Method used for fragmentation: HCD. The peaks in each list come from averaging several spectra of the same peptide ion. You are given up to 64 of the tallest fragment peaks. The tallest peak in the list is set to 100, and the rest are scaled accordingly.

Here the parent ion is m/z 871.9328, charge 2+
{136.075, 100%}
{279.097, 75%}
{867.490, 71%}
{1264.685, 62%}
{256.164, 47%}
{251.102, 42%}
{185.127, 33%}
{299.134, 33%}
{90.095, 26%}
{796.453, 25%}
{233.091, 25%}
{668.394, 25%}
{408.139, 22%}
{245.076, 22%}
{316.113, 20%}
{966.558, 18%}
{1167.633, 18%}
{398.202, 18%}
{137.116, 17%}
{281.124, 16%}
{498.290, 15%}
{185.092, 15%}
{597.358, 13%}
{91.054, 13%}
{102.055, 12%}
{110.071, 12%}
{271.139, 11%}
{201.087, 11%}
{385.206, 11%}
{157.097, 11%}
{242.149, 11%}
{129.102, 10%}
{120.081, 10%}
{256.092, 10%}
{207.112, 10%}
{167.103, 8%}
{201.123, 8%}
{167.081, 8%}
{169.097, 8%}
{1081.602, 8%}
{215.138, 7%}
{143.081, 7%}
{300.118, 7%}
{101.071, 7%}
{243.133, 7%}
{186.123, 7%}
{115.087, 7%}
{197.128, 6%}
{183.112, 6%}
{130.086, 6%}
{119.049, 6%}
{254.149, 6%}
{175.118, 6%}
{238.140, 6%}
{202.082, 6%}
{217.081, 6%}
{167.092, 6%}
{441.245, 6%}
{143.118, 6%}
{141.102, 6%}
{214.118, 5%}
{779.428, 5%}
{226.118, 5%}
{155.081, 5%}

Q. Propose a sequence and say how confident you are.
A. YDEAPSNVAQAVIEAR(+10) [0.99]

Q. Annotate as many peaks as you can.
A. {"101.071": "Imm-Q", "102.055": "Imm-E", "136.075": "Imm-Y", "141.102": "int. AP-CO", "157.097": "int. PS-CO", "167.081": "int. PS-H2O", "169.097": "int. AP", "185.092": "int. PS", "185.127": "y1", "186.123": "int. NV-CO", "201.087": "int. EA", "202.082": "int. SN", "214.118": "int. NV", "215.138": "int. IE-CO", "217.081": "int. DE-CO", "243.133": "int. IE", "245.076": "int. DE", "251.102": "a2", "256.164": "y2", "271.139": "int. AQA", "279.097": "b2", "281.124": "int. PSN-H2O", "299.134": "int. PSN", "316.113": "int. DEA", "385.206": "y3", "398.202": "int. PSNV", "408.139": "b3", "498.290": "y4", "597.358": "y5", "668.394": "y6", "779.428": "y7-NH3", "796.453": "y7", "867.490": "y8", "966.558": "y9", "1167.633": "y11", "1264.685": "y12"}

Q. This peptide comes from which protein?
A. Elongation factor G (fusA, P0A6M8), residues 687 to 702.

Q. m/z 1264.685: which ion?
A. Peak m/z 1264.685 -> y12: the last 12 residues (PSNVAQAVIEAR), charge 1+.

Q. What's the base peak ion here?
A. Peak m/z 136.075 -> Imm-Y: the immonium ion of tyrosine.